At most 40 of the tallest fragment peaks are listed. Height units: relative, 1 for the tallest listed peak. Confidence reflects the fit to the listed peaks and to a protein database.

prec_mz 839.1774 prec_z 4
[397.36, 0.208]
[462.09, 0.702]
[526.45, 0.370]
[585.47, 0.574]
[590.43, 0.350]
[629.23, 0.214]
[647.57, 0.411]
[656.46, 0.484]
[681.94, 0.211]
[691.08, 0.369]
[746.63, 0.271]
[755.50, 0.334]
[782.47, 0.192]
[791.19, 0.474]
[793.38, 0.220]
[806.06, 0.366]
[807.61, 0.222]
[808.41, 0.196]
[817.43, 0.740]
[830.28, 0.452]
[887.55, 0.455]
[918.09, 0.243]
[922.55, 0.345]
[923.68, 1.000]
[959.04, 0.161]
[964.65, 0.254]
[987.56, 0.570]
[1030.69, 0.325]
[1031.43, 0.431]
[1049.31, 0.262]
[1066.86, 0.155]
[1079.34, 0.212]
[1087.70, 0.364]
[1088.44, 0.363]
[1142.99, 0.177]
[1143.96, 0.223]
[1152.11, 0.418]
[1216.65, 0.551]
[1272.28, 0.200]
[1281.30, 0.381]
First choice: [+229.1629]-LLEAHEEQNSEAYTEAVK[+229.1629]EFDSISR (0.99)
Formula: C140[13C]8H231N35[15N]2O51 | Precursor error: -0.7 ppm | Source protein: Beta-soluble NSF attachment protein (NAPB, Q9H115) | Location: 247-271 | Taxon: Homo sapiens | Observed mass: 3352.680 Da | Residues whose order the peaks leave open: L1-E3, S10-A12, T14-R25
Peak identities: b5^2 (397.36); y4 or b6^2 (462.09); b7^2 (526.45); b3 (585.47); b8^2 (590.43); b9^2 (647.57); b4 (656.46); b10^2 or y10^2 (691.08); b11-18^2 or y11-18^2 (746.63); b11^2 or y11^2 (755.50); b12^2 (791.19); b5 (793.38); y12^2 (806.06); y13^2 (887.55); b6 (922.55); y15^2 or b15^2 (987.56); y16^2 (1031.43); y17-18^2 (1079.34); y17^2 (1088.44); y18^2 (1152.11); y19^2 (1216.65); y20-18^2 (1272.28); y20^2 (1281.30)

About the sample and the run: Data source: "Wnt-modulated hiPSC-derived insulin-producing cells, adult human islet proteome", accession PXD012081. The sample was taken from Homo sapiens. Protein digestion was performed with trypsin. Setup: Orbitrap Fusion, CID. MS2 resolution: low (0.5 m/z tolerance).